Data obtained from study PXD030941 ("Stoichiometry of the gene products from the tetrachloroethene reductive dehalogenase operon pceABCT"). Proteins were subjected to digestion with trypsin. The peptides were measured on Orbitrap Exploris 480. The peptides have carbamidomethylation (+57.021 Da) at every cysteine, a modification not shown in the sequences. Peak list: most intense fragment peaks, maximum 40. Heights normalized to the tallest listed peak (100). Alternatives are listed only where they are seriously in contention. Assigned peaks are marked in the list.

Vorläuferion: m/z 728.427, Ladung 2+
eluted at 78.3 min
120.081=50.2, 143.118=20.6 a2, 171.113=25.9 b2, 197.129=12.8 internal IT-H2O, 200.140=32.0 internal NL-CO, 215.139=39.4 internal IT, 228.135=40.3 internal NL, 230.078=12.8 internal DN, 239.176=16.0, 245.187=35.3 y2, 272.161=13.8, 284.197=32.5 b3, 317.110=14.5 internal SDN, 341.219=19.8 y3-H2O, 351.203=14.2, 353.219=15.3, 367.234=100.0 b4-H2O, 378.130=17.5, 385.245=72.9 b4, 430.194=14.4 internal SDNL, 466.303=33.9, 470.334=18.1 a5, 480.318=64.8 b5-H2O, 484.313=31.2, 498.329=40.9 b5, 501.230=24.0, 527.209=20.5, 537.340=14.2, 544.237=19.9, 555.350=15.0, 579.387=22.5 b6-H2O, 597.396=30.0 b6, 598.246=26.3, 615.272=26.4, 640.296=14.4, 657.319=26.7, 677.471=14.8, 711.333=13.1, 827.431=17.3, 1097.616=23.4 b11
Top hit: GLITLVASDNLNLL - 0.99
Molecular formula: C65H114N16O21 | Backbone bonds with an ion: 7 of 13 | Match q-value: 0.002 | Observed mass: 1454.839 Da | Termini: one end was not made by the enzyme | Order not fixed by the main ion series: G1-L2, A7-L11